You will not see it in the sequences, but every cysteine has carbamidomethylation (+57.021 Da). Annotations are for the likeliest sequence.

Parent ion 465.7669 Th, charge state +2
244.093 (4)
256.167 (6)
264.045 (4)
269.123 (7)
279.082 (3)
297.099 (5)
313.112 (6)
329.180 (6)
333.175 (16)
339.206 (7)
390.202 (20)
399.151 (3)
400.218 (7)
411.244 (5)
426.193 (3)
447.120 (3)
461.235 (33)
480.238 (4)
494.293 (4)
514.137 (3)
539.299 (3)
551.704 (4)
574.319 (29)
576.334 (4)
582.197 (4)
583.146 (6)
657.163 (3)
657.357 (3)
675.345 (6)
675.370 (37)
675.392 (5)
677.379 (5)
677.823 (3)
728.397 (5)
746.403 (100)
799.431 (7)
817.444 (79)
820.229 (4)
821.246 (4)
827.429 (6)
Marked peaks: int GGE = 244.093; b3+ = 256.167; y7-H2O++ = 329.180; y3+ = 333.175; b4-H2O+ = 339.206; y4+ = 390.202; y9-H2O++ = 400.218; y5+ = 461.235; y6+ = 574.319; y7-H2O+ = 657.357; y7+ = 675.370; y8-H2O+ = 728.397; y8+ = 746.403; y9-H2O+ = 799.431; y9+ = 817.444
Potential peptides: {"LAATLAGGEK": "99%"}
Formula: C40H71N11O14
Monoisotopic mass: 929.5182 Da
Error: +1.1 ppm
Matched intensity: 76%
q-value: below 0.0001
Taxon: Brucella abortus
Measured neutral mass: 929.519 Da

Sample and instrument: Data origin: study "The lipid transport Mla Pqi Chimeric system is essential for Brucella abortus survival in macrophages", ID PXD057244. Species: Brucella abortus. Sample conditions: material: cell lysate; extract: Strep-tag affinity pull-down of MpcA (MagStrep XT beads). Digestion of the proteins employed trypsin. Spectra from timsTOF Pro.